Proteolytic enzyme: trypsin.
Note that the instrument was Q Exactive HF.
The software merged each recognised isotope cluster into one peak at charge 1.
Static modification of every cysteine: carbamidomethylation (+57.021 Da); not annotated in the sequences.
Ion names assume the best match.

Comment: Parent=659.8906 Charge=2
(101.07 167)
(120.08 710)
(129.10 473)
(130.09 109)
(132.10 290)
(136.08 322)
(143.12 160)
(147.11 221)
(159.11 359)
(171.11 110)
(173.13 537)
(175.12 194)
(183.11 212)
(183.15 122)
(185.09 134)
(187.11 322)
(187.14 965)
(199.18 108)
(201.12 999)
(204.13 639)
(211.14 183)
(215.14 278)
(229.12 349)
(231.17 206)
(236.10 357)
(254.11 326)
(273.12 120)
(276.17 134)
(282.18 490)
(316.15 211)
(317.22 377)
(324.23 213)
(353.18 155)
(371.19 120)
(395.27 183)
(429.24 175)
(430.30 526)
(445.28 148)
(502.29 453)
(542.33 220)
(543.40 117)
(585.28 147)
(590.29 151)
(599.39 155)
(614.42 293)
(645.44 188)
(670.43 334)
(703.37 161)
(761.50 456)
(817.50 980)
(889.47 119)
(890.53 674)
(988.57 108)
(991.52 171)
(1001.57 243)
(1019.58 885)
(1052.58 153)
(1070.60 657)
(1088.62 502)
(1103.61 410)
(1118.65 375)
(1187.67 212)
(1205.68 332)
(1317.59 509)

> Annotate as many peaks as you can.
120.08	immonium F
129.10	y1-H2O
130.09	y1-NH3
143.12	IG-CO internal
147.11	y1
171.11	IG internal
173.13	a2
183.11	b2-H2O
187.11	y2-NH3
201.12	b2
204.13	y2
229.12	VE internal
282.18	b3-H2O
316.15	SVE internal
317.22	y3
430.30	y4
445.28	FAIL internal
614.42	y6
761.50	y7
889.47	b8
890.53	y8
1001.57	y9-H2O
1019.58	y9
1118.65	y10
1187.67	y11-H2O
1205.68	y11

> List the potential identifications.
LSVEEFAILIGK (90%)

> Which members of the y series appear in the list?
y1, y2, y3, y4, y6, y7, y8, y9, y10 and y11.

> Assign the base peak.
The ion at m/z 201.12 is b2, corresponding to the first 2 residues (LS), charge 1+.